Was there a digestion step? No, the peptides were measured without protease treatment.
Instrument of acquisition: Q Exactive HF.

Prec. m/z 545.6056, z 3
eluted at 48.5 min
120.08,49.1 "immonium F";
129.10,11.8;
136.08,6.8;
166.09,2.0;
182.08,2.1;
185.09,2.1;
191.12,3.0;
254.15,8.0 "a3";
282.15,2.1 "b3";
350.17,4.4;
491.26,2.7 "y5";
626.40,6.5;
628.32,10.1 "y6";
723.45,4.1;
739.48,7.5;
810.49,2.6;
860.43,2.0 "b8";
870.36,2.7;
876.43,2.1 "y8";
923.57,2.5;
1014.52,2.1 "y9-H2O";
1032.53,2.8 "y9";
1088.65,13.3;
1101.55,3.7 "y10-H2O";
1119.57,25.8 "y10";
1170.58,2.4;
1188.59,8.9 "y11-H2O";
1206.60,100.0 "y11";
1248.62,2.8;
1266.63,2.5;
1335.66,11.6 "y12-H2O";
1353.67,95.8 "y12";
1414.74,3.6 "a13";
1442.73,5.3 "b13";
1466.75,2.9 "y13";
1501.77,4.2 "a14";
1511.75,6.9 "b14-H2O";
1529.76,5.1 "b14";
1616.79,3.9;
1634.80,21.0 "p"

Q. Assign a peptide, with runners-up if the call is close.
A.
1. [Gln->pyro-Glu]-QGIFSSRTFHRAASS - secure

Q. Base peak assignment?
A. m/z 1206.60, ion y11, the last 11 residues (SSRTFHRAASS), charge 1+.